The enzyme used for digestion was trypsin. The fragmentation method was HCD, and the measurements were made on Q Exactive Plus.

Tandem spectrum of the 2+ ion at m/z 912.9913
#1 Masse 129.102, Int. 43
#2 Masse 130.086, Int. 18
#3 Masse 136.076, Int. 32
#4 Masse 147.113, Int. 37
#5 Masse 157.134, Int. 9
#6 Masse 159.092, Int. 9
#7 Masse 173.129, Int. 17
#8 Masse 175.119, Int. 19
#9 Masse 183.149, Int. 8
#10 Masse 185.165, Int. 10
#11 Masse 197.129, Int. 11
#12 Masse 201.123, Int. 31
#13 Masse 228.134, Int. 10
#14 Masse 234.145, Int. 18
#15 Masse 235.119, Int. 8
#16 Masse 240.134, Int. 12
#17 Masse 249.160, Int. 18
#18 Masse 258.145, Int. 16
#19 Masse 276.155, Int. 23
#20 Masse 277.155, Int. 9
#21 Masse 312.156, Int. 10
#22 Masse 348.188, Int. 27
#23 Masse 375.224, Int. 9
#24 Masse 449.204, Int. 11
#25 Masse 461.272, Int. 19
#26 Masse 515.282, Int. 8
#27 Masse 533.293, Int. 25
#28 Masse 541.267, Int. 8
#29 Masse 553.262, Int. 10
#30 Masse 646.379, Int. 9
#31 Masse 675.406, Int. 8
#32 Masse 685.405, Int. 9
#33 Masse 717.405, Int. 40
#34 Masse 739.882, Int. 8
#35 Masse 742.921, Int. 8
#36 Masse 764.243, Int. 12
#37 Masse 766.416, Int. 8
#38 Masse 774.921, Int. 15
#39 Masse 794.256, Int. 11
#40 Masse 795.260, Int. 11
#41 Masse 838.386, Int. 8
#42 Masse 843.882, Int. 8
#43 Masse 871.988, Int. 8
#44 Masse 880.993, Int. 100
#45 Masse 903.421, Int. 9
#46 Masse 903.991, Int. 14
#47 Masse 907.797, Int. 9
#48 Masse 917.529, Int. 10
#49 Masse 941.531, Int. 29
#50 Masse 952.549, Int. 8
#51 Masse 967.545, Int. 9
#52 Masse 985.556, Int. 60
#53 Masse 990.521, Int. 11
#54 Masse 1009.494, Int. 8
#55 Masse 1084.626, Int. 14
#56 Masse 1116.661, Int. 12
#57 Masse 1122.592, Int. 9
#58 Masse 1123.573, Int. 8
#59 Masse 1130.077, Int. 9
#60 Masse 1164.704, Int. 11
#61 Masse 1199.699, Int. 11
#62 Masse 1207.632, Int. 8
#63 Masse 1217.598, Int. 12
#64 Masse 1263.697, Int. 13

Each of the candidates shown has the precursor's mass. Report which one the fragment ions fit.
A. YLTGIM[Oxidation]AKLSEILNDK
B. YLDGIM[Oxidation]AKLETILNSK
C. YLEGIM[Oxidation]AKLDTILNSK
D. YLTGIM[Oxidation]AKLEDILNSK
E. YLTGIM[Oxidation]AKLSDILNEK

Choice B, YLDGIM[Oxidation]AKLETILNSK. b and y ion matches: 3 for A, 12 for B, 7 for C, 6 for D and 4 for E.

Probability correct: 99%
Annotated peaks: y1-H2O (129.102) | y1-NH3 (130.086) | imm. Y (136.076) | y1 (147.113) | y2 (234.145) | a2 (249.160) | b2 (277.155) | y3 (348.188) | b4 (449.204) | y4 (461.272) | y6 (675.406) | y13-CH4SO++ (685.405) | y13++ (717.405) | y14-CH4SO++ (742.921) | y14++ (774.921) | precursor-CH4SO++ (880.993) | precursor-H2O++ (903.991) | y8 (917.529) | y10 (1116.661) | y11-CH4SO (1199.699) | y11 (1263.697)